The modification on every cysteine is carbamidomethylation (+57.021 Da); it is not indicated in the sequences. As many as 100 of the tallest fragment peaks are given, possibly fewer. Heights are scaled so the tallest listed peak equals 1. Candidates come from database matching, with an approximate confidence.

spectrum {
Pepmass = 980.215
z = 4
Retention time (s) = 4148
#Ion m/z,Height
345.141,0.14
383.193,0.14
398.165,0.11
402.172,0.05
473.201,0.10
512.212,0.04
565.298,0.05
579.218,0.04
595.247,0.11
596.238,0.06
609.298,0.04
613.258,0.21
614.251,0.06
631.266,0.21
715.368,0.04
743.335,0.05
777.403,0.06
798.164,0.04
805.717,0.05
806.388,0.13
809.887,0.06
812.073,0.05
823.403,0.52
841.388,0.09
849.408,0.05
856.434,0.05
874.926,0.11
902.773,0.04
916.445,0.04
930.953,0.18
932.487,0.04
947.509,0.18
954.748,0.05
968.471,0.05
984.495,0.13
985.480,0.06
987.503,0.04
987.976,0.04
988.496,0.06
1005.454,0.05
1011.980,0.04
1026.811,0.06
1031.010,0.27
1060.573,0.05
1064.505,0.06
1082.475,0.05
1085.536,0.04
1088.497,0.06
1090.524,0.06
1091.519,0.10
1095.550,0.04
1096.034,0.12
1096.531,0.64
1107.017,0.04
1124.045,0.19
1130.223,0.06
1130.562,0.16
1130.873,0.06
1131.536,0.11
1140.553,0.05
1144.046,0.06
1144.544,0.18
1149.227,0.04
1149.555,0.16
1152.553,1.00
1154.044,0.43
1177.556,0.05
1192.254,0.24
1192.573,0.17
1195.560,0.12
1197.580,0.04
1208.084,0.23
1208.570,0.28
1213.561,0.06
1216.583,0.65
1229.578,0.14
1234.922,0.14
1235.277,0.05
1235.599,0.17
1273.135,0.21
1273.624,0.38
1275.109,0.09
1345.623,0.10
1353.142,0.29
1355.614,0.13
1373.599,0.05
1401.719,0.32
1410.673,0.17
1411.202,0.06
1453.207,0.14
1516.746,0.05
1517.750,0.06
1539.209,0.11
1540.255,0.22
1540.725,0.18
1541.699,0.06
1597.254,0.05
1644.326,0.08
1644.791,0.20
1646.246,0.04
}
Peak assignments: y20^2 1152.553; y21^2 1216.583; y29^3 1096.531; b9-H2O 823.403; y23^2 1353.142; y17^2 1031.010; y21-NH3^2 1208.084; b7 631.266; y22^2 1273.135; b7-H2O 613.258; y19^2 1124.045; y15^2 930.953; y31^3 isotope 1149.555; y30^3 isotope 1130.562; int. PLGD 383.193; y34^3 1234.922; b3 345.141; y25^2 1453.207; b14-H2O 1355.614; b13-H2O 1195.560; y27^2 1539.209; b5 473.201; y30^3 1130.223; y20-NH3^2 1144.046; b13 1213.561; y13^2 809.887; b7-NH3 614.251; b12-H2O 1082.475; b14 1373.599; y31^3 1149.227; y16^2 987.503; y18^2 1095.550; b6-H2O 512.212
Call: SQEGAGTPLGDSLCIQGGESLLEAQPRPFRCNQCGK
Match probability: 0.90
PTMs: only the fixed ones | Molecular formula: C161H261N51O57S3 | Theoretical neutral mass: 3916.8255 Da | Intensity explained: 50% | Bonds covered: 17 of 35 | Protein match: Zinc finger protein 646 (ZNF646, O15015) | Location: 1024-1059 | Organism: Homo sapiens | Observed mass: 3916.831 Da

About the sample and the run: Material from Homo sapiens was analysed. The sample: strain: U2OS; treatment: hydroxyurea; time: 24 h; extract: His10-SUMO-2 conjugate purification (denaturing). Enzymatic digestion was performed using trypsin. Precursors were fragmented using HCD.